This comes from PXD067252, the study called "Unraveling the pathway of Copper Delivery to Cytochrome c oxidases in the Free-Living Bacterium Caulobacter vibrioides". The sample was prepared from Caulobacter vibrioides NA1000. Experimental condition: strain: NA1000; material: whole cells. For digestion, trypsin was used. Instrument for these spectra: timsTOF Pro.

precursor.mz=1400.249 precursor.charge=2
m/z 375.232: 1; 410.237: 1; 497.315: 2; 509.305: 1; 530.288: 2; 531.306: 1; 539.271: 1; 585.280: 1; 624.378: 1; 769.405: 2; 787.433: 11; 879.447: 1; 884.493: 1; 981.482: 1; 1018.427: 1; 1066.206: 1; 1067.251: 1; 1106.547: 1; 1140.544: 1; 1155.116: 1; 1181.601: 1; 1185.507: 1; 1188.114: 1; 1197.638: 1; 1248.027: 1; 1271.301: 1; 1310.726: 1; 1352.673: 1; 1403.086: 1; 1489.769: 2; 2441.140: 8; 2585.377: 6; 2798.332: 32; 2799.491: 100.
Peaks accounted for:
y6: 530.288
y15: 1489.769
y23^2: 1188.114
y25 +PI: 2585.377
b6: 624.378
b7 +Y: 787.433
b8 +P: 884.493
b11 +EIA: 1197.638
b12 +L: 1310.726
p: 2799.491
Candidate: TLPIAQYPEIALPQVSISANYPGASAK (90%)
Monoisotopic mass: 2798.4854 Da
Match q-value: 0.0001
Protein: Efflux pump membrane transporter (acrB2, A0A0H3C4R5)
Residues: 30-56
Species: Caulobacter vibrioides
Measured neutral mass: 2798.483 Da
Order taken from the database: T1-L2, P3-I4, A5-Q6, E9-A11, P13-Y21, P22-K27